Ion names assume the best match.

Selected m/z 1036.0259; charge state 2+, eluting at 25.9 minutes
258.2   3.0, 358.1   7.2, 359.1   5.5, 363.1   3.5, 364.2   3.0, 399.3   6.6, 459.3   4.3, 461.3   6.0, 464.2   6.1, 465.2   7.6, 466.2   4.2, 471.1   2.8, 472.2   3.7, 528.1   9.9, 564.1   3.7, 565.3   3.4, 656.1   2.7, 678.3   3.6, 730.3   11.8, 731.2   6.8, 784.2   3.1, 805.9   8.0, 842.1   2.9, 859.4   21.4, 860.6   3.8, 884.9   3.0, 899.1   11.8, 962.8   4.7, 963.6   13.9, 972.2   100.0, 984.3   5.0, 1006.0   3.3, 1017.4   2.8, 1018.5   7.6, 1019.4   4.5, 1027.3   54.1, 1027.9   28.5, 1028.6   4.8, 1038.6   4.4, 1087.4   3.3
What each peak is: prec-H2O++ (1027.3), prec-NH3++ (1027.9), y7 (859.4), y6 (730.3), b15++ (899.1), b4 (528.1), y6 iso1 (731.2), b3 (399.3), y4 (461.3), b8 (984.3), y7 iso1 (860.6), y9 (1087.4), b6 (784.2), y2-NH3 (258.2), b5 (656.1)
Best candidate: RIEEQQAELDEIRGEQK (0.99)
Molecular formula: C85H143N27O33
Precursor error: +1.5 ppm
Cleavages seen: 9 of 16
Protein's organism: Bacillus subtilis
Neutral mass: 2070.037 Da

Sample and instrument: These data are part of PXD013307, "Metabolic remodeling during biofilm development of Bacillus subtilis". The sample under study is from Bacillus subtilis subsp. subtilis NCIB 3610 = ATCC 6051 = DSM 10. Sample details: strain: NCIB 3610; material: pellicle biofilm cells; time: 32 h. For digestion, trypsin was used. Ion dissociation was performed by HCD. Expect fragment mass errors of up to 0.5 m/z.